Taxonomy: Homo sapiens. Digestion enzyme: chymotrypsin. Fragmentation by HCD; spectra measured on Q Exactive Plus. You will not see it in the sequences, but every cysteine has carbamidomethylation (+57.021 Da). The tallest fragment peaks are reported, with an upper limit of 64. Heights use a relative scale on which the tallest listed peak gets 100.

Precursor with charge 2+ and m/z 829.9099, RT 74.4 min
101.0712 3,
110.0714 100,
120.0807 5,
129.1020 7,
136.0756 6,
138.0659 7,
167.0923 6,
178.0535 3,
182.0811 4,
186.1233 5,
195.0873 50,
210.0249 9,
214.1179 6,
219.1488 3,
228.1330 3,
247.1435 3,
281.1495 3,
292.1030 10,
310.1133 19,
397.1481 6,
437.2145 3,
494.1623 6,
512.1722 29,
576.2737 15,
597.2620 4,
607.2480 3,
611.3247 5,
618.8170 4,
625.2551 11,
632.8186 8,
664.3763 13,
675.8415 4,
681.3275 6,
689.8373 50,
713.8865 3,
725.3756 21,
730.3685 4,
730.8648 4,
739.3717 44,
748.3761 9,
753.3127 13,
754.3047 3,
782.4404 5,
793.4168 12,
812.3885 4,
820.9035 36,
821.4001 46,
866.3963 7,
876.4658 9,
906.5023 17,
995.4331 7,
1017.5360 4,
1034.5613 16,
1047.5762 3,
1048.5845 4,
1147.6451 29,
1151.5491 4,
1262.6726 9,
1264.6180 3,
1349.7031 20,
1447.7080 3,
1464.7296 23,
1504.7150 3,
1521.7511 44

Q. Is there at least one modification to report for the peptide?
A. None.

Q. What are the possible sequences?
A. HGDSDLQLERINVY 99%

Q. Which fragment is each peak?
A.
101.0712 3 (imm Q),
110.0714 100 (imm H),
120.0807 5 (unassigned),
129.1020 7 (unassigned),
136.0756 6 (imm Y),
138.0659 7 (unassigned),
167.0923 6 (a_2),
178.0535 3 (unassigned),
182.0811 4 (y_1),
186.1233 5 (internal NV-CO),
195.0873 50 (b_2),
210.0249 9 (unassigned),
214.1179 6 (internal NV),
219.1488 3 (unassigned),
228.1330 3 (internal IN),
247.1435 3 (unassigned),
281.1495 3 (y_2),
292.1030 10 (b_3-H2O),
310.1133 19 (b_3),
397.1481 6 (b_4),
437.2145 3 (unassigned),
494.1623 6 (b_5-H2O),
512.1722 29 (b_5),
576.2737 15 (b_10++),
597.2620 4 (a_6),
607.2480 3 (b_6-H2O),
611.3247 5 (unassigned),
618.8170 4 (unassigned),
625.2551 11 (b_6),
632.8186 8 (b_11++),
664.3763 13 (y_5),
675.8415 4 (unassigned),
681.3275 6 (b_12-NH3++),
689.8373 50 (b_12++),
713.8865 3 (unassigned),
725.3756 21 (unassigned),
730.3685 4 (b_13-H2O++),
730.8648 4 (b_13-NH3++),
739.3717 44 (b_13++),
748.3761 9 (unassigned),
753.3127 13 (b_7),
754.3047 3 (unassigned),
782.4404 5 (unassigned),
793.4168 12 (y_6),
812.3885 4 (unassigned),
820.9035 36 (parent-H2O++),
821.4001 46 (parent-NH3++),
866.3963 7 (b_8),
876.4658 9 (unassigned),
906.5023 17 (y_7),
995.4331 7 (b_9),
1017.5360 4 (y_8-NH3),
1034.5613 16 (y_8),
1047.5762 3 (unassigned),
1048.5845 4 (unassigned),
1147.6451 29 (y_9),
1151.5491 4 (b_10),
1262.6726 9 (y_10),
1264.6180 3 (b_11),
1349.7031 20 (y_11),
1447.7080 3 (y_12-NH3),
1464.7296 23 (y_12),
1504.7150 3 (y_13-NH3),
1521.7511 44 (y_13)

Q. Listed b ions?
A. b2, b3, b4, b5, b6, b7, b8, b9, b10, b11, b12 and b13.

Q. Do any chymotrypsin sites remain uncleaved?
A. 2 (after L6 and L8).